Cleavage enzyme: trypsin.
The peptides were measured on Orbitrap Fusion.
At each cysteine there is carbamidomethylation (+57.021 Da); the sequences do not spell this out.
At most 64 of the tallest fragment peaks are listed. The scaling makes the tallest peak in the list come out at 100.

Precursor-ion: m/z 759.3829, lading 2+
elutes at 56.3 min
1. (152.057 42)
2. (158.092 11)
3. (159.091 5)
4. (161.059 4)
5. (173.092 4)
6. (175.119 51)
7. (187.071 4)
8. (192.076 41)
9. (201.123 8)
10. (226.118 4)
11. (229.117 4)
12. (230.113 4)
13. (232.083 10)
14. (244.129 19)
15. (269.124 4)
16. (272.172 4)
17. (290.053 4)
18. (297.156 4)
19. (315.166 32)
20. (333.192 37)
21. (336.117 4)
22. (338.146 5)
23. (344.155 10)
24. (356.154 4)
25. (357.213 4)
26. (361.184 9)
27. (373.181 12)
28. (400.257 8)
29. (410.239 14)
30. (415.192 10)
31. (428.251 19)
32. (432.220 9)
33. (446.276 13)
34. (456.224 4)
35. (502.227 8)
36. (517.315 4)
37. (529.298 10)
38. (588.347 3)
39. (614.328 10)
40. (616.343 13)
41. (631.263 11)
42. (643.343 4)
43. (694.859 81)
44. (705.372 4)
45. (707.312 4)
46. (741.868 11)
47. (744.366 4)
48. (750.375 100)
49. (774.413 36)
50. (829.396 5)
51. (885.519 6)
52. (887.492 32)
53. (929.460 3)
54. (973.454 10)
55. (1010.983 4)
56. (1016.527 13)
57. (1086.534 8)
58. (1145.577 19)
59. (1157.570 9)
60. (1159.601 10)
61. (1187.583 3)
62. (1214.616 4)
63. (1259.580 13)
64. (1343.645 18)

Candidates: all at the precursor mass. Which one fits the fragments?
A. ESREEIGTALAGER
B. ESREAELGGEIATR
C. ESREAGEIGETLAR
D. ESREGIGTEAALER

Choice A, ESREEIGTALAGER.

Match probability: 0.99
Identified fragments:
158.092	y1-NH3
173.092	internal TA
175.119	y1
187.071	internal GE
230.113	internal GTA
344.155	y3-NH3
356.154	b3-NH3
357.213	internal TALA
361.184	y3
373.181	b3
415.192	y4-NH3
432.220	y4
502.227	b4
616.343	y6
631.263	b5
694.859	y13++
744.366	b6
750.375	precursor-H2O++
774.413	y8
887.492	y9
973.454	b9
1016.527	y10
1086.534	b10
1145.577	y11
1157.570	b11
1214.616	b12
1343.645	b13